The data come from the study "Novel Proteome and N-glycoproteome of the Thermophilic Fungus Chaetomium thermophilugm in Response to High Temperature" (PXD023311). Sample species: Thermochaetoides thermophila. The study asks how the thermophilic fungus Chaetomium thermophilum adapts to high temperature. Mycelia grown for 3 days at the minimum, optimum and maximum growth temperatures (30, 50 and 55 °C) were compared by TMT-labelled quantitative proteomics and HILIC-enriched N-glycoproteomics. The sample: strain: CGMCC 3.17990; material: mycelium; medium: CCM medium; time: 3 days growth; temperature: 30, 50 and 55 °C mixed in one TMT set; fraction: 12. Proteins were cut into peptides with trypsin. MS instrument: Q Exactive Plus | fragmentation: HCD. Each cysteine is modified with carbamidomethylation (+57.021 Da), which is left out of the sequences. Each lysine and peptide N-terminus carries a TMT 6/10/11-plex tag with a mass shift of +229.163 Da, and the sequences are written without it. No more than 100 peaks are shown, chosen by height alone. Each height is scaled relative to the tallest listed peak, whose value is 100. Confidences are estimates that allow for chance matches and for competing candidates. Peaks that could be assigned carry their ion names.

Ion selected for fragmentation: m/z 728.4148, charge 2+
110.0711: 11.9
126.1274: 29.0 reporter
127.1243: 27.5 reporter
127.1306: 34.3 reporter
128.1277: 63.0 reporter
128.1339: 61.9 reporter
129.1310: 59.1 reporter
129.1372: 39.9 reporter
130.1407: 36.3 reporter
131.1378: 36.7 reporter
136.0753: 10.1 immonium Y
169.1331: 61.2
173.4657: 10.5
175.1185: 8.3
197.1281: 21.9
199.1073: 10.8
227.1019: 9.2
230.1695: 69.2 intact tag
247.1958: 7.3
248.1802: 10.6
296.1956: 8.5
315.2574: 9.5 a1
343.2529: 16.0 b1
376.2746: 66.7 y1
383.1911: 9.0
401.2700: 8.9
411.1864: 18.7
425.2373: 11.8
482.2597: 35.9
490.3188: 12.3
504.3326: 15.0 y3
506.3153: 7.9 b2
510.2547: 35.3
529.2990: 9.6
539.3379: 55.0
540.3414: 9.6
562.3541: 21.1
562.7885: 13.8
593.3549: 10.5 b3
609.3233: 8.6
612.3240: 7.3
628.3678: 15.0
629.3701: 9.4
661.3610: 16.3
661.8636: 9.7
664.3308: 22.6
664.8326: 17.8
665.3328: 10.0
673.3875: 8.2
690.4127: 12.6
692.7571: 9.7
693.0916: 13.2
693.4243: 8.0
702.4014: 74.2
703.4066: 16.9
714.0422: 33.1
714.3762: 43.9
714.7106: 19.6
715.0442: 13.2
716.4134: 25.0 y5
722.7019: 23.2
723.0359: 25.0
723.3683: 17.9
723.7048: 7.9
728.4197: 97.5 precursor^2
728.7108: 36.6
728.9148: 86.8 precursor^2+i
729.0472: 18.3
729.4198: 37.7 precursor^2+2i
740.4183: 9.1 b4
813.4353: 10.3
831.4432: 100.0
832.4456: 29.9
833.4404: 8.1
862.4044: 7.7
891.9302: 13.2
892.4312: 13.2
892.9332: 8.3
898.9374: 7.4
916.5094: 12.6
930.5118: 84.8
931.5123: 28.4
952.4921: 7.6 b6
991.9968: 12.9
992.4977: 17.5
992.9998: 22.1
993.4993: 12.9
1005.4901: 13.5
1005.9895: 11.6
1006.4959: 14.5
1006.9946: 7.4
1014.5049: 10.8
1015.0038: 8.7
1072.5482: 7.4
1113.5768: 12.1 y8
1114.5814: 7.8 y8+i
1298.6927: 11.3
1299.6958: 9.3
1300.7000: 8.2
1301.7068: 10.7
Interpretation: IYSFPDAGK (90%)
PTMs: only the fixed ones
Theoretical neutral mass: 1454.8175 Da
Precursor mass error: -1.7 ppm
Cleavages seen: 6 of 8
Precursor neutral mass: 1454.815 Da
Order not shown by the fragments: P5-D6, A7-G8